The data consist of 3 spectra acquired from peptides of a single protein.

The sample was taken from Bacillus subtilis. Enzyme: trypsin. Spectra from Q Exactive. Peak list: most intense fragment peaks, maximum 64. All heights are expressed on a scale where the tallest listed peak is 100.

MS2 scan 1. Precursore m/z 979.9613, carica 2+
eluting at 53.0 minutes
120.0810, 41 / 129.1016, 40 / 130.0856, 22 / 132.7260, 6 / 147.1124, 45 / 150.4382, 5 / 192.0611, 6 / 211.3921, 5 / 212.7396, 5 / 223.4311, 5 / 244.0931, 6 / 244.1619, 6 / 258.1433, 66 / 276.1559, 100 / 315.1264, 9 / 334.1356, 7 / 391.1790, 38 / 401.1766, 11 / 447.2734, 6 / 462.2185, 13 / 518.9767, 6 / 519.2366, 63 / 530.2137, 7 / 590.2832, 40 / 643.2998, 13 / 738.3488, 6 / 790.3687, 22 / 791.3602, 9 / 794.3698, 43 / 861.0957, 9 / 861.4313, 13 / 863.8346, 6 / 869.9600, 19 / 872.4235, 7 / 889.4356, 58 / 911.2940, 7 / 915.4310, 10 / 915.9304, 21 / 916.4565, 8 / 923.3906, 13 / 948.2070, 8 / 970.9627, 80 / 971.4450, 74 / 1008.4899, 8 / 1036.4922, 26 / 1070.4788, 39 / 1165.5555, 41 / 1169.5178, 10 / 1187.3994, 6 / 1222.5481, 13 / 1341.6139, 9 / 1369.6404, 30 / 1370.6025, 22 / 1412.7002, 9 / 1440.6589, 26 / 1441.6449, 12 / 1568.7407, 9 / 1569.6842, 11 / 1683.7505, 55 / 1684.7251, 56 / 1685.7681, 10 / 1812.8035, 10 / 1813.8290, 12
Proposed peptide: ERDELFVFEGFAGADEK (confidence 99%)
Peak identities:
- y1, 147.1124
- y2, 276.1559
- y3, 391.1790
- y4, 462.2185
- y5, 519.2366
- y6, 590.2832
- y8, 794.3698
- y10, 1070.4788
- y16(2+), 915.4310
- b3, 401.1766
- b4, 530.2137
- b5, 643.2998
- b6, 790.3687
- b7, 889.4356
- b8, 1036.4922
- b9, 1165.5555
- b11, 1369.6404
- b12, 1440.6589
- b14, 1568.7407
- b15, 1683.7505
- b16, 1812.8035
- y1-H2O, 129.1016
- y1-NH3, 130.0856
- y2-H2O, 258.1433
- y13-NH3, 1412.7002
- b7-NH3, 872.4235
- precursor-H2O(2+), 970.9627
- precursor-NH3(2+), 971.4450
- internal GAD, 244.0931
- internal AGAD, 315.1264
- imm. F, 120.0810
- y16(2+) M+1, 915.9304

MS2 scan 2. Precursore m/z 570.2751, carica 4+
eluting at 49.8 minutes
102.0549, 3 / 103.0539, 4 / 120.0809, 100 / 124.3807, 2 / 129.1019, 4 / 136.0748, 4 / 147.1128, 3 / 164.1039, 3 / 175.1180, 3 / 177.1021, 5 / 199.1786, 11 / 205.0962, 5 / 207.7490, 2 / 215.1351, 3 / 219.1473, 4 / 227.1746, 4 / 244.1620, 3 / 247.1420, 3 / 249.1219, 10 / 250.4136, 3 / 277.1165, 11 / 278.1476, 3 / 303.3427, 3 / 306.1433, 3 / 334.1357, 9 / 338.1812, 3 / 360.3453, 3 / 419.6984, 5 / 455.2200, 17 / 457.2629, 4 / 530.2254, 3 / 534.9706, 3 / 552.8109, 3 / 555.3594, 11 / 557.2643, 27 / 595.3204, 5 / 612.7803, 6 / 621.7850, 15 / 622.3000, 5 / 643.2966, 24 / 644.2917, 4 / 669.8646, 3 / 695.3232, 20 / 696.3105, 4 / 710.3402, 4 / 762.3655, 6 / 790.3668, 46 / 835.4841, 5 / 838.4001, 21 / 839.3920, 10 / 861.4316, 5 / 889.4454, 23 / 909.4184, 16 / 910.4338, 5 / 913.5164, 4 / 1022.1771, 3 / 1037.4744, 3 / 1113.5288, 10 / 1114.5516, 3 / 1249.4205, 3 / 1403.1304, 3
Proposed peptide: ERDELFVFEGFAGADEKYR (confidence 99%)
Peak identities:
- y1, 175.1180
- y2, 338.1812
- y4, 595.3204
- y5, 710.3402
- y7, 838.4001
- y7(2+), 419.6984
- y8(2+), 455.2200
- y10, 1113.5288
- y10(2+), 557.2643
- y11(2+), 621.7850
- y12(2+), 695.3232
- b4, 530.2254
- b5, 643.2966
- b6, 790.3668
- b7, 889.4454
- y11-H2O(2+), 612.7803
- a1, 102.0549
- internal GF-CO, 177.1021
- internal GF, 205.0962
- internal FV-CO, 219.1473
- internal FV, 247.1420
- internal FE-CO, 249.1219
- internal FE, 277.1165
- internal FEG, 334.1357
- imm. F, 120.0809
- imm. Y, 136.0748

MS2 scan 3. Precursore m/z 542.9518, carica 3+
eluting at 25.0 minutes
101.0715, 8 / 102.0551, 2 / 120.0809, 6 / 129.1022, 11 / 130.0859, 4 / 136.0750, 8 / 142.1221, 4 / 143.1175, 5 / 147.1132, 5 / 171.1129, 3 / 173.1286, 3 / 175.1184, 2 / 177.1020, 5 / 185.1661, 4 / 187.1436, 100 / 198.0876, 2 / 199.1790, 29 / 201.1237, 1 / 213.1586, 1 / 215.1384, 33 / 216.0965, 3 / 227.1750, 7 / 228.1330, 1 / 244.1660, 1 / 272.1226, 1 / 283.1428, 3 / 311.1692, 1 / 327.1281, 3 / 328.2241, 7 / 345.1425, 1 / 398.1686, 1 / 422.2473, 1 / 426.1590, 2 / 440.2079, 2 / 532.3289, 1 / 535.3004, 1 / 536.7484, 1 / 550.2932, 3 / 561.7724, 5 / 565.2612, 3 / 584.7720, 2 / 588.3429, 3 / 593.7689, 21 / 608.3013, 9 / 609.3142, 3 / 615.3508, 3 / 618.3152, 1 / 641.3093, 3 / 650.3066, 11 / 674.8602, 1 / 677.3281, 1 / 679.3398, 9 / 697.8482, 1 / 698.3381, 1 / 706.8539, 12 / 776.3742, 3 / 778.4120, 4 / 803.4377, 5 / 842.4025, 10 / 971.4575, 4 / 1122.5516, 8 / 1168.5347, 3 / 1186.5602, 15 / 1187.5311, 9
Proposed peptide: TILIGGTEYAGEM[Oxidation]KK (confidence 99%)
Peak identities:
- y1, 147.1132
- y3, 422.2473
- y5, 608.3013
- y6, 679.3398
- y7, 842.4025
- y8, 971.4575
- y9(2+), 536.7484
- y10(2+), 565.2612
- y11, 1186.5602
- y11(2+), 593.7689
- y12(2+), 650.3066
- y13(2+), 706.8539
- b2, 215.1384
- b3, 328.2241
- y1-H2O, 129.1022
- y1-NH3, 130.0859
- y11-H2O, 1168.5347
- y11-CH4SO(2+), 561.7724
- y11-H2O(2+), 584.7720
- y12-CH4SO(2+), 618.3152
- y12-H2O(2+), 641.3093
- y13-CH4SO(2+), 674.8602
- y13-H2O(2+), 697.8482
- y13-NH3(2+), 698.3381
- a2, 187.1436
- internal IG-CO, 143.1175
- internal IG, 171.1129
- internal GGT-H2O, 198.0876
- internal IL-CO, 199.1790
- internal GGT, 216.0965
- internal IL, 227.1750
- internal IGG, 228.1330
- imm. E, 102.0551
- imm. Y, 136.0750

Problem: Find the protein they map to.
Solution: Phosphoenolpyruvate carboxykinase (ATP) (pckA, P54418).

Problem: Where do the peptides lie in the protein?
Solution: ERDELFVFEGFAGADEK (100-116), ERDELFVFEGFAGADEKYR (100-118), TILIGGTEYAGEMKK (184-198).

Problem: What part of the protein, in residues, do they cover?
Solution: They account for 34 of the protein's 527 residues (6%).